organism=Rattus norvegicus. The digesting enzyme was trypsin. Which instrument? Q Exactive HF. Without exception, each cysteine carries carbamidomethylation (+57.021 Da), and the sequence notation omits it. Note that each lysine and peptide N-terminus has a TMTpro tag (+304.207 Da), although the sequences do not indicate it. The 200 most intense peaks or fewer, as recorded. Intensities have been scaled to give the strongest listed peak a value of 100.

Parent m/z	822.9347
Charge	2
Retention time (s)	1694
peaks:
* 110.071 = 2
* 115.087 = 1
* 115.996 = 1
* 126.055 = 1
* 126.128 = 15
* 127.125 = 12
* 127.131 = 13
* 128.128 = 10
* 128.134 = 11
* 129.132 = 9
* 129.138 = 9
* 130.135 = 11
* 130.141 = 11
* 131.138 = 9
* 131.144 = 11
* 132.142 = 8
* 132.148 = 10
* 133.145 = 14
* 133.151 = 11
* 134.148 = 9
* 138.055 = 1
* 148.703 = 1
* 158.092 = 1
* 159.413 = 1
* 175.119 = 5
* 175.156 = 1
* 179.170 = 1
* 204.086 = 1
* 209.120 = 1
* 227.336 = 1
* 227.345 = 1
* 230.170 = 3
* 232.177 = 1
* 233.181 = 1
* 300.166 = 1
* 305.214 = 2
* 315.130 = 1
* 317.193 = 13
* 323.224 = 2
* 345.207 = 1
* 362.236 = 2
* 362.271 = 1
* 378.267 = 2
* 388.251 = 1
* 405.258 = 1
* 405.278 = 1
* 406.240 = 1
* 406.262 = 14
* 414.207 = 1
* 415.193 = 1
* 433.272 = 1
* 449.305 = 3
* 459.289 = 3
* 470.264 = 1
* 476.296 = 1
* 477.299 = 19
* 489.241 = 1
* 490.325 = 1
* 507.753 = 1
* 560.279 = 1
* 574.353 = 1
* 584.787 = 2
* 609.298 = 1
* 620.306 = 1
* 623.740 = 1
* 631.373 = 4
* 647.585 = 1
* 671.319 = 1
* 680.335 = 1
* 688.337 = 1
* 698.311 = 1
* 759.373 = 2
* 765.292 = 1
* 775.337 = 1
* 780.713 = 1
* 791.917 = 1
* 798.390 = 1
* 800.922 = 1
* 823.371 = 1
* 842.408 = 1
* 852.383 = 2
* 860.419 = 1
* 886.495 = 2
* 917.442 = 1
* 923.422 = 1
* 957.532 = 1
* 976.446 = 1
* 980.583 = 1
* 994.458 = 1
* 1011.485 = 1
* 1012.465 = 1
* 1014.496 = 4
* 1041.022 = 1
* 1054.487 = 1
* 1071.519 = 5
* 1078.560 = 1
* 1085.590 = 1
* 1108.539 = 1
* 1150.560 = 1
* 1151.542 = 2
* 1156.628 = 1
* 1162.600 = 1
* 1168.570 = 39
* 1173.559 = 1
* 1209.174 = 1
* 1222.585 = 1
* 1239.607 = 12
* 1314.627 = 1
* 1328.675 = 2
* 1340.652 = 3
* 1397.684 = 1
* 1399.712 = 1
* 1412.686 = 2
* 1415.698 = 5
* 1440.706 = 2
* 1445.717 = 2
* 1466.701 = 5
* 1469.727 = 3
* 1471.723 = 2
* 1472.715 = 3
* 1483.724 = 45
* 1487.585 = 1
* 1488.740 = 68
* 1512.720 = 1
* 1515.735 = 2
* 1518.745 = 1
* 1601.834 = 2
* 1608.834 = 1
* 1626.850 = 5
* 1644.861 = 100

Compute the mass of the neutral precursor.
Mass (neutral) 1643.855 Da, computed as (m/z − 1.00728) × 2.

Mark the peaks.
[(175.119, "y1"), (317.193, "y3"), (489.241, "y5"), (560.279, "y6"), (688.337, "y7"), (759.373, "y8"), (860.419, "y9"), (917.442, "y10"), (1014.496, "y11"), (507.753, "y11(2+)"), (1071.519, "y12"), (1168.570, "y13"), (584.787, "y13(2+)"), (1239.607, "y14"), (620.306, "y14(2+)"), (406.262, "b1"), (477.299, "b2"), (574.353, "b3"), (631.373, "b4"), (886.495, "b7"), (957.532, "b8"), (1085.590, "b9"), (1156.628, "b10"), (1328.675, "b12"), (1399.712, "b13"), (158.092, "y1-17"), (300.166, "y3-17"), (414.207, "y4-18"), (415.193, "y4-17"), (842.408, "y9-18"), (1054.487, "y12-17"), (1150.560, "y13-18"), (1151.542, "y13-17"), (1222.585, "y14-17"), (459.289, "b2-18"), (378.267, "a1"), (449.305, "a2"), (1644.861, "parent"), (315.130, "AGDA internal"), (305.214, "whole tag"), (126.128, "reporter ion"), (127.125, "reporter ion"), (127.131, "reporter ion"), (128.128, "reporter ion"), (128.134, "reporter ion"), (129.132, "reporter ion"), (129.138, "reporter ion"), (130.135, "reporter ion"), (130.141, "reporter ion"), (131.138, "reporter ion"), (131.144, "reporter ion"), (132.142, "reporter ion"), (132.148, "reporter ion"), (133.145, "reporter ion"), (133.151, "reporter ion"), (134.148, "reporter ion")]

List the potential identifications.
TAPGPGTAQAGDAAR (0.99)

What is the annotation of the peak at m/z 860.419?
m/z 860.419 represents y9, namely the last 9 residues (TAQAGDAAR), charge 1+.